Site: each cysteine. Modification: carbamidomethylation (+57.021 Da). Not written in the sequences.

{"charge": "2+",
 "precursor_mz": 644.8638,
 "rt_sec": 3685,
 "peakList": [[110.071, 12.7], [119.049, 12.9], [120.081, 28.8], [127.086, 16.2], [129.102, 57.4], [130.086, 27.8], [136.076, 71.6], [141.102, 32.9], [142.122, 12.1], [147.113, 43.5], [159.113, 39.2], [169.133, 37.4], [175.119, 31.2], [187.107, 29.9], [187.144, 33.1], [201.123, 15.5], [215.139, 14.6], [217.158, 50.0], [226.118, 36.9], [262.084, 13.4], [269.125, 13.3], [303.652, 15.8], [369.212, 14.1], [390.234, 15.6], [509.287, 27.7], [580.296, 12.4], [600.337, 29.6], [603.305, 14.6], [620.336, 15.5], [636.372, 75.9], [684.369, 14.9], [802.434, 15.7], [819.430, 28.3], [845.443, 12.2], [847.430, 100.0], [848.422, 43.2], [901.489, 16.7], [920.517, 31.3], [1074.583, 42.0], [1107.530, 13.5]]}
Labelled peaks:
120.081 → imm F
129.102 → y(1)-H2O
130.086 → y(1)-NH3
147.113 → y(1)
187.144 → a(2)
201.123 → y(2)-NH3
215.139 → b(2)
269.125 → int. PGN
369.212 → b(4)
390.234 → y(4)
509.287 → y(10)²⁺
636.372 → y(6)
920.517 → y(9)
1074.583 → y(11)
Likeliest peptide: ITGPGNIFVATAK
Match probability: 0.99
Modified residues: none; Theoretical neutral mass: 1287.7187 Da; Precursor mass error: -4.4 ppm; Explained intensity: 38%; Cleavages seen: 6 of 12; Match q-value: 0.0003; From protein: Histidinol dehydrogenase (hisD, Q8DTQ7); Organism: Streptococcus mutans; Residues whose order the peaks leave open: I1-T2, G5-I7, F8-V9, A10-A12

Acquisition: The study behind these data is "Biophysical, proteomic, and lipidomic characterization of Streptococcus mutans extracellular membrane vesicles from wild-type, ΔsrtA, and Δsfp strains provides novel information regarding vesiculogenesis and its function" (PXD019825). The specimen is from Streptococcus mutans serotype C. The sample: material: cytoplasmic membrane; medium: Terleckyj defined medium; genotype: srtA deletion. Proteolysis: trypsin. What were the spectra measured on? Q Exactive HF.